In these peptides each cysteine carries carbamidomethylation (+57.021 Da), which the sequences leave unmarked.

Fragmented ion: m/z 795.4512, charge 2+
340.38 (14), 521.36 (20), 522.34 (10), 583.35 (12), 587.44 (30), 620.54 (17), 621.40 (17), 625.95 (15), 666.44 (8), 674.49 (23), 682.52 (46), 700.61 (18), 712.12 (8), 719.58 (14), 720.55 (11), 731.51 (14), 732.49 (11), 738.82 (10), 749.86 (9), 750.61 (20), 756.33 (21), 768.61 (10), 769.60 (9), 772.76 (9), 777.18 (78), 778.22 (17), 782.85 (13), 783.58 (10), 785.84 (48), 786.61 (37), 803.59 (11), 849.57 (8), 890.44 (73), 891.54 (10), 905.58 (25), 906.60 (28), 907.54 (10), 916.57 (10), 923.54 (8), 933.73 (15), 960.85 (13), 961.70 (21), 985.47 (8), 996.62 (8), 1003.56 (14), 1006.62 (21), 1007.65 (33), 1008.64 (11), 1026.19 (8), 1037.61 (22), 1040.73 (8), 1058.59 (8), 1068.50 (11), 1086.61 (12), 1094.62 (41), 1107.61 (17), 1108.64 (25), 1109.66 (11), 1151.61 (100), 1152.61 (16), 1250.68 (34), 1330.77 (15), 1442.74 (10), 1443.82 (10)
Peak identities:
m/z 1151.61: y11
m/z 890.44: y8
m/z 682.52: y13++ or b7-H2O
m/z 1094.62: y10
m/z 1250.68: y12
m/z 587.44: y5
m/z 674.49: y6
m/z 1037.61: y9
m/z 700.61: b7
m/z 1152.61: y11 13C
m/z 625.95: y12++
m/z 1330.77: b13
m/z 340.38: b3
m/z 1003.56: b10
m/z 803.59: y7
m/z 916.57: b9
m/z 891.54: y8 13C
Possible sequences:
- ILLVGGFSESPMVLK (0.99)
Modifications: none
Calculated mass: 1588.8899 Da
Precursor error: -1.3 ppm
Intensity explained: 39%
Precursor neutral mass: 1588.888 Da

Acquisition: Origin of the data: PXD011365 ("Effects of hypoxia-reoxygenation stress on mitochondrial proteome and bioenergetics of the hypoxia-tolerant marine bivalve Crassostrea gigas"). Sample organism: Magallana gigas. Sample conditions: material: gill mitochondria; extract: phosphoprotein-enriched mitochondrial proteins. Digested with trypsin. The fragment scans are low resolution (about ±0.5 m/z).